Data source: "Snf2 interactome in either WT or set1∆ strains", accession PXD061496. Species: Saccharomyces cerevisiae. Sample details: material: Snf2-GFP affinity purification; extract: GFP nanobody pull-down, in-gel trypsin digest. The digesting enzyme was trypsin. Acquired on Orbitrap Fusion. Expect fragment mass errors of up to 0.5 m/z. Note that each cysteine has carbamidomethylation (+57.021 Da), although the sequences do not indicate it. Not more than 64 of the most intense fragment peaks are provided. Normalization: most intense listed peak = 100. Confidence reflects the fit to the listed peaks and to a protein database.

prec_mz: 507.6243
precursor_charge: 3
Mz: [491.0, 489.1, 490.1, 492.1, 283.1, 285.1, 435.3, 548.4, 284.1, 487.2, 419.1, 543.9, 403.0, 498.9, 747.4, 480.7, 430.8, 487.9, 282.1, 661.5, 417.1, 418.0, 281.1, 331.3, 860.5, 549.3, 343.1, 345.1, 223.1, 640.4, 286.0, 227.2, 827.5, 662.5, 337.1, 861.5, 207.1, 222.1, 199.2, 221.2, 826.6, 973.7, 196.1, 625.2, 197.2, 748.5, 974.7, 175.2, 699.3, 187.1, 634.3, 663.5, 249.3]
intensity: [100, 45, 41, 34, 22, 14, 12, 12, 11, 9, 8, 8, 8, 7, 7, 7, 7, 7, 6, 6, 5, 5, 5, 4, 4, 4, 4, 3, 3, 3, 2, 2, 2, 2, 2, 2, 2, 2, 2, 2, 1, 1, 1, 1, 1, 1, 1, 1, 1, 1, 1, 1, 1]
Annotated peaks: y5²⁺ = 331.3; b7²⁺ = 430.8; y3 = 435.3; b8²⁺ = 487.2; b9²⁺ = 543.9; y4 = 548.4; y4 13C = 549.3; y5 = 661.5; y5 13C = 662.5; b6 = 747.4; b6 13C = 748.5; b7 = 860.5; b7 13C = 861.5
Ranking:
1) FRQDSILIIYPR (99%)
PTMs: none; Theoretical neutral mass: 1519.8511 Da; Source protein: Actin-like protein ARP9 (ARP9, Q05123); Location: 4-15; Order not fixed by the main ion series: F1-I6, Y10-R12